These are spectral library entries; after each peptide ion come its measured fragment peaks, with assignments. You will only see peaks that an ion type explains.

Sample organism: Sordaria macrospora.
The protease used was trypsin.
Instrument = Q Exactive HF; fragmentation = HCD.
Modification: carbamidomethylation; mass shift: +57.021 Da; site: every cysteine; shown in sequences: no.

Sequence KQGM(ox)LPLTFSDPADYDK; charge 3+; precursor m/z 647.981
[136.0758,20] [imm. Y]
[147.1123,8] [y1]
[183.1499,11] [internal LP-CO]
[205.0655,5] [internal GM(ox)]
[211.1424,6] [internal LP]
[284.1235,26] [internal DPA]
[318.1458,5] [internal GM(ox)L]
[425.2032,21] [y3]
[461.2183,7] [b4]
[510.2997,6] [b5-CH4SO]
[540.2288,10] [y4]
[546.3076,8] [a5]
[574.3026,41] [b5]
[611.2643,10] [y5]
[708.3222,100] [y6]
[720.4368,5] [b7-CH4SO]
[784.4404,9] [b7]
[823.3420,10] [y7]
[867.4800,9] [b8-H2O]
[885.4883,8] [b8]
[910.3763,28] [y8]
[1057.4521,9] [y9]
[1158.4849,6] [y10]
Reliability: 0.99

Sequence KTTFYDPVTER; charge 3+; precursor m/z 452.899
[120.0812,17] [imm. F]
[136.0764,100] [imm. Y]
[175.1193,59] [y1]
[230.1494,9] [b2]
[279.0975,12] [internal YD]
[405.2081,88] [y3]
[478.2678,22] [b4]
[504.2756,41] [y4]
[601.3325,80] [y5]
[756.3558,15] [b6]
Reliability: 0.99

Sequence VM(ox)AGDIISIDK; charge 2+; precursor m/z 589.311
[84.0816,27] [imm. K-NH3]
[86.0974,100] [imm. L/I]
[129.1030,23] [y1-H2O]
[130.0867,16] [y1-NH3]
[147.1129,17] [y1]
[183.1128,18] [b2-CH4SO]
[247.1119,63] [b2]
[254.1505,13] [b3-CH4SO]
[262.1405,49] [y2]
[357.1774,21] [internal AGDI]
[375.2237,20] [y3]
[391.1307,16] [internal M(ox)AGD]
[462.2558,65] [y4]
[575.3386,16] [y5]
[860.4771,29] [y8]
[931.5121,68] [y9]
Reliability: 0.99